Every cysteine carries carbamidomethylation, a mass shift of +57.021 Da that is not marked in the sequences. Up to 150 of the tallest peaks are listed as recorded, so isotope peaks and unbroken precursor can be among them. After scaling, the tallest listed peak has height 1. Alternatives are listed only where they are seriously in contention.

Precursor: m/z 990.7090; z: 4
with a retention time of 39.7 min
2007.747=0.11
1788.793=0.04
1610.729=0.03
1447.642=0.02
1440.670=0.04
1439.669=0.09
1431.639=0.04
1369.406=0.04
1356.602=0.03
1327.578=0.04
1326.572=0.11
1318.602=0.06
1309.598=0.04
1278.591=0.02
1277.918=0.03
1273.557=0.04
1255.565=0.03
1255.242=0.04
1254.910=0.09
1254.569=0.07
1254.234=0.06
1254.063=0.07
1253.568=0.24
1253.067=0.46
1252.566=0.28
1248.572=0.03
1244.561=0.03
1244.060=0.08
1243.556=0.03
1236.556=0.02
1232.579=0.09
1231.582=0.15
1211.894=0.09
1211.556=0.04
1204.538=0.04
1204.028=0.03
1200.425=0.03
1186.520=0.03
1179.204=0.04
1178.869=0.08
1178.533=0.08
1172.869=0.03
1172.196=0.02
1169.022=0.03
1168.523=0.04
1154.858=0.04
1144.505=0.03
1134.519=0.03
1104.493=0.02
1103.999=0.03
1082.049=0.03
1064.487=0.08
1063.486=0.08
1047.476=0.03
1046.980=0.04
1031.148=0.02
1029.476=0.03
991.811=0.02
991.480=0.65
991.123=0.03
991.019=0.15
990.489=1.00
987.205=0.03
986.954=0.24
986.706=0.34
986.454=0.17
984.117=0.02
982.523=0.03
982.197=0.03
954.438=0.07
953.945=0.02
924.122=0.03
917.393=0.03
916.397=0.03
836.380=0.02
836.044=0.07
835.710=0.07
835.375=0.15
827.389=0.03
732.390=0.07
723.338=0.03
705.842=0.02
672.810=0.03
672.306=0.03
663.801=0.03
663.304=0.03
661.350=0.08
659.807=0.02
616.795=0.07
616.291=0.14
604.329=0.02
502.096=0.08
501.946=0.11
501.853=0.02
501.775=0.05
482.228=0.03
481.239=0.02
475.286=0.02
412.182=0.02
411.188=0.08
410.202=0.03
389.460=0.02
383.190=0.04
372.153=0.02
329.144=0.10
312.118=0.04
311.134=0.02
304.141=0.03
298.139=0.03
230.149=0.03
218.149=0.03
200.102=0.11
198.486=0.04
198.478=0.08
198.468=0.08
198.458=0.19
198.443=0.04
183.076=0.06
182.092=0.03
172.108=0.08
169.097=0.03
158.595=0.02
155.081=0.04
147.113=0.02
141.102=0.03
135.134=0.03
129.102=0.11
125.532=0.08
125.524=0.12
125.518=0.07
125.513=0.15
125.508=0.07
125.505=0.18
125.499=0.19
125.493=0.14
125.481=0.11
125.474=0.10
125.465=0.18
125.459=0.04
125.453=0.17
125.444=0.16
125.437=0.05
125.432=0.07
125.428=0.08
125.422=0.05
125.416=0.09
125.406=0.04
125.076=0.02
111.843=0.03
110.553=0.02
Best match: QAEVANQETKEDLPAENGETKTEESPASDEAGEKEAK
ID confidence: 99%
PTMs: none; Monoisotopic mass: 3958.8040 Da; Intensity explained: 46%; Backbone bonds with an ion: 22 of 36; From protein: Non-histone chromosomal protein HMG-14 (HMGN1, P05114); Location: 62-98; Organism: Homo sapiens; Residues the ladder does not order: V4-K10, E11-D12, G18-E19, T20-E23, S28-E30, K34-E35
Annotation: 129.102 (y1-18) | 147.113 (y1) | 172.108 (a2) | 182.092 (b2-18) | 183.076 (b2-17) | 200.102 (b2) | 218.149 (y2) | 298.139 (internal PAE) | 311.134 (b3-18) | 312.118 (b3-17) | 329.144 (b3) | 372.153 (internal NQE) | 410.202 (b4-18) | 411.188 (b4-17) | 412.182 (internal PAEN) | 475.286 (y4) | 481.239 (b5-18) | 482.228 (b5-17) | 604.329 (y5) | 616.291 (y12(2+)) | 616.795 (y12(2+) 13C) | 659.807 (y13(2+)) | 661.350 (y6) | 663.304 (b12-18(2+)) | 663.801 (b12-18(2+) 13C) | 672.306 (b12(2+)) | 672.810 (b12(2+) 13C) | 723.338 (b7-18) | 732.390 (y7) | 835.375 (y24(3+)) | 835.710 (y24(3+) 13C) | 836.044 (y24(3+) 13C2) | 836.380 (y24(3+) 13C3) | 953.945 (y18(2+)) | 954.438 (y27(3+)) | 986.454 (parent-17(4+)) | 986.706 (parent-17(4+) 13C) | 986.954 (parent-17(4+) 13C2) | 987.205 (parent-17(4+) 13C3) | 1046.980 (y20(2+)) | 1047.476 (y20(2+) 13C) | 1063.486 (y10) | 1064.487 (y10 13C) | 1103.999 (y21(2+)) | 1104.493 (y21(2+) 13C) | 1134.519 (y11) | 1168.523 (y22(2+)) | 1169.022 (y22(2+) 13C) | 1204.028 (y23(2+)) | 1204.538 (y23(2+) 13C) | 1211.556 (b11-17) | 1231.582 (y12) | 1232.579 (y12 13C) | 1243.556 (y24-18(2+)) | 1244.060 (y24-17(2+)) | 1244.561 (y24-17(2+) 13C) | 1248.572 (b23-17(2+)) | 1252.566 (y24(2+)) | 1253.067 (y24(2+) 13C) | 1253.568 (y24(2+) 13C2) | 1254.063 (y24(2+) 13C3) | 1254.234 (y35(3+)) | 1254.569 (y35(3+) 13C) | 1254.910 (y35(3+) 13C2) | 1255.242 (y35(3+) 13C3) | 1277.918 (y36(3+)) | 1318.602 (y13) | 1326.572 (b12-17) | 1327.578 (b12-17 13C) | 1356.602 (b25-17(2+)) | 1439.669 (b13-17) | 1440.670 (b13-17 13C) | 1447.642 (y14) | 1788.793 (y17-17)

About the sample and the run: The sample was obtained from Homo sapiens. Conditions of this sample: material: Burkitt lymphoma cells; extract: whole proteome; method: Q Exactive LC-MS/MS. Protein cleavage by trypsin. Tandem mass spectra were obtained by HCD.